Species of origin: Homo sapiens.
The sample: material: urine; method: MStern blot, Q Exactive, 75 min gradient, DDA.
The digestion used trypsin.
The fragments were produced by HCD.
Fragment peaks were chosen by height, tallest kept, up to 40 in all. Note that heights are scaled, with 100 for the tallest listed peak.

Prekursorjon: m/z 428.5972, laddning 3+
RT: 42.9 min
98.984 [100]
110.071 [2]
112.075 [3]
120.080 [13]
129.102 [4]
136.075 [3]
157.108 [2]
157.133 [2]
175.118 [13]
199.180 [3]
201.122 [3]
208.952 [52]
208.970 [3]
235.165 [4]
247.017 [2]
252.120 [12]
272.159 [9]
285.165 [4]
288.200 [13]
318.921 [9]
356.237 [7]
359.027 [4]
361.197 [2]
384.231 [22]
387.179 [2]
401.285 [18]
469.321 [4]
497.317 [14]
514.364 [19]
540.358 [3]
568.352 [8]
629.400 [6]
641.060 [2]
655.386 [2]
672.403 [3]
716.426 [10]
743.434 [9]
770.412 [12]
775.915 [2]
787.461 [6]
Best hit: RQVIASDLIIR - secure
Modifications: none | Calculated mass: 1282.7721 Da | Explained intensity: 42% | Bonds covered: 9 of 10 | Protein: Low-density lipoprotein receptor-related protein 2 (LRP2, P98164) | Organism: Homo sapiens | Precursor neutral mass: 1282.770 Da | Order taken from the database: R1-Q2
Ions assigned: {"175.118": "y1", "288.200": "y2", "401.285": "y3", "514.364": "y4", "629.400": "y5", "716.426": "y6", "787.461": "y7", "285.165": "b2", "384.231": "b3", "497.317": "b4", "568.352": "b5", "655.386": "b6", "770.412": "b7", "157.108": "y1-H2O", "356.237": "a3", "469.321": "a4", "540.358": "a5", "272.159": "int. IAS"}